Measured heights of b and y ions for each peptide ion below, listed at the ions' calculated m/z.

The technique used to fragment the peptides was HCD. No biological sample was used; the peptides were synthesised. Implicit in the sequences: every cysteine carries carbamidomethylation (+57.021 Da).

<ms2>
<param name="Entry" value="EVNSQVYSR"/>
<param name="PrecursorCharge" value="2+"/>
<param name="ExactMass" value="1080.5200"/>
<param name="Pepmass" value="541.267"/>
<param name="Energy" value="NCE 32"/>
<MZ>175.12 229.12 262.15 343.16 425.21 524.28 558.25 652.34 657.32 739.37 853.42</MZ>
<intensity>160 170 310 40 749 679 30 340 30 470 999</intensity>
<annotation>"y1" "b2" "y2" "b3" "y3" "y4" "b5" "y5" "b6" "y6" "y7"</annotation>
</ms2>

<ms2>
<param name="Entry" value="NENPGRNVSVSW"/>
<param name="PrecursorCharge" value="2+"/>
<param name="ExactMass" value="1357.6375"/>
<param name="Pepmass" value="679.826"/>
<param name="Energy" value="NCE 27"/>
<MZ>205.10 244.09 292.13 358.14 391.20 391.68 441.21 478.23 484.73 501.26 534.27 558.28 577.78 668.31 782.35 847.44 881.42 904.46 968.45 1001.52 1067.52 1115.56 1154.55</MZ>
<intensity>350 340 999 110 40 20 50 30 130 60 30 40 100 20 30 30 200 30 230 519 839 210 280</intensity>
<annotation>"y1" "b2" "y2" "b3" "y3" "b7^2" "b8^2" "y4" "b9^2" "y9^2" "b10^2" "y10^2" "b11^2" "b6" "b7" "y7" "b8" "y8" "b9" "y9" "b10" "y10" "b11"</annotation>
</ms2>

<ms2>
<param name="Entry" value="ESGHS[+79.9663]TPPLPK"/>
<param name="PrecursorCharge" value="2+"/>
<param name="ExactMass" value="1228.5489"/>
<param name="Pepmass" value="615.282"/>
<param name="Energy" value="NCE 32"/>
<MZ>147.11 244.17 357.25 411.16 454.30 478.73 507.24 550.76 551.36 652.40 679.21 819.40 986.40 1013.48</MZ>
<intensity>180 999 40 50 40 40 70 50 230 70 60 40 50 40</intensity>
<annotation>"y1" "y2" "y3" "b4" "y4" "y8^2" "y9^2" "y10^2" "y5" "y6" "b6" "y7" "b9" "y9"</annotation>
</ms2>

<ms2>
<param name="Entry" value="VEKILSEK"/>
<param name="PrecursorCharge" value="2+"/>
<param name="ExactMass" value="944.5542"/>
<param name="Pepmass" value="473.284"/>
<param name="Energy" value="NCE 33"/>
<MZ>147.11 229.12 276.16 357.21 359.23 363.19 423.75 470.30 476.27 583.38 589.36 670.41 717.45 846.49</MZ>
<intensity>470 360 210 50 250 589 140 180 709 40 779 30 999 509</intensity>
<annotation>"y1" "b2" "y2" "b3" "y6^2" "y3" "y7^2" "b4" "y4" "b5" "y5" "b6" "y6" "y7"</annotation>
</ms2>

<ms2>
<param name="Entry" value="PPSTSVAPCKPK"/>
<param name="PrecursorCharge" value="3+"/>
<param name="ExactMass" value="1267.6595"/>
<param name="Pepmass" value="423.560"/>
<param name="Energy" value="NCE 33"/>
<MZ>147.11 195.11 244.17 282.14 315.18 350.69 372.26 383.19 470.22 532.29 569.29 586.31 629.34 640.33 700.38 799.45 886.48 987.53 1074.56</MZ>
<intensity>110 30 240 40 529 60 180 110 699 250 599 30 999 120 170 10 20 20 20</intensity>
<annotation>"y1" "b2" "y2" "b3" "y5^2" "y6^2" "y3" "b4" "b5" "y4" "b6" "y11^2" "y5" "b7" "y6" "y7" "y8" "y9" "y10"</annotation>
</ms2>

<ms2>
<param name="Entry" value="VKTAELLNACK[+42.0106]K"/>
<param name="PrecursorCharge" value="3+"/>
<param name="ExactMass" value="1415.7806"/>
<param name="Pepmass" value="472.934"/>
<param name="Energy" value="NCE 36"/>
<MZ>147.11 228.17 265.15 274.65 317.22 329.22 331.67 400.26 477.25 529.30 548.29 642.38 662.33 755.47 775.41 869.51 888.50</MZ>
<intensity>120 140 20 30 729 50 20 30 689 240 629 490 999 50 120 10 20</intensity>
<annotation>"y1" "b2" "b5^2" "y4^2" "y2" "b3" "y5^2" "b4" "y3" "b5" "y4" "b6" "y5" "b7" "y6" "b8" "y7"</annotation>
</ms2>

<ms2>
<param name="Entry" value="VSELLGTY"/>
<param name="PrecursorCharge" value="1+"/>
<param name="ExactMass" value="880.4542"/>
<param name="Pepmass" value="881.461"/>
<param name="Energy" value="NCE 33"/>
<MZ>182.08 187.11 283.13 316.15 340.15 429.23 453.23 542.32 599.34 700.39</MZ>
<intensity>129 270 200 999 118 776 106 106 47 24</intensity>
<annotation>"y1" "b2" "y2" "b3" "y3" "b4" "y4" "b5" "b6" "b7"</annotation>
</ms2>

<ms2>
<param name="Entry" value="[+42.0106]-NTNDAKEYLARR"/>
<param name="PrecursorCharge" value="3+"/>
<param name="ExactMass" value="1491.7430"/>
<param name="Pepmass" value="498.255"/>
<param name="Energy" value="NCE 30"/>
<MZ>175.12 258.11 258.17 339.71 402.26 404.23 468.27 503.79 561.31 618.33 668.85 678.40 807.45</MZ>
<intensity>130 80 30 200 40 170 130 599 749 659 999 40 20</intensity>
<annotation>"y1" "b2" "y4^2" "y5^2" "y3" "y6^2" "y7^2" "y8^2" "y9^2" "y10^2" "y11^2" "y5" "y6"</annotation>
</ms2>

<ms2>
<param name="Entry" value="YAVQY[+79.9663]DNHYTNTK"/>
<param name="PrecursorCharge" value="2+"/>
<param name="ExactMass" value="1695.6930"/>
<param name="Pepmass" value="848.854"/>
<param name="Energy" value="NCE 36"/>
<MZ>147.11 235.11 248.16 334.18 362.20 463.25 626.31 763.37 877.42 992.44 1235.47</MZ>
<intensity>90 999 230 60 60 260 310 70 80 80 70</intensity>
<annotation>"y1" "b2" "y2" "b3" "y3" "y4" "y5" "y6" "y7" "y8" "y9"</annotation>
</ms2>

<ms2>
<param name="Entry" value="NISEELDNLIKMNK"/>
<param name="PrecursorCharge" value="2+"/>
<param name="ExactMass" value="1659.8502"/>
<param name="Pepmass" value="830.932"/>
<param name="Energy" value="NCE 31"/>
<MZ>147.11 228.13 261.16 315.17 392.20 520.29 573.25 633.38 686.34 717.37 773.91 801.36 860.50 975.53 1028.49 1088.61 1217.66 1346.70 1433.73</MZ>
<intensity>270 899 300 180 430 679 280 190 70 999 80 320 280 460 200 470 340 230 889</intensity>
<annotation>"y1" "b2" "y2" "b3" "y3" "y4" "b5" "y5" "b6" "y12^2" "y13^2" "b7" "y7" "y8" "b9" "y9" "y10" "y11" "y12"</annotation>
</ms2>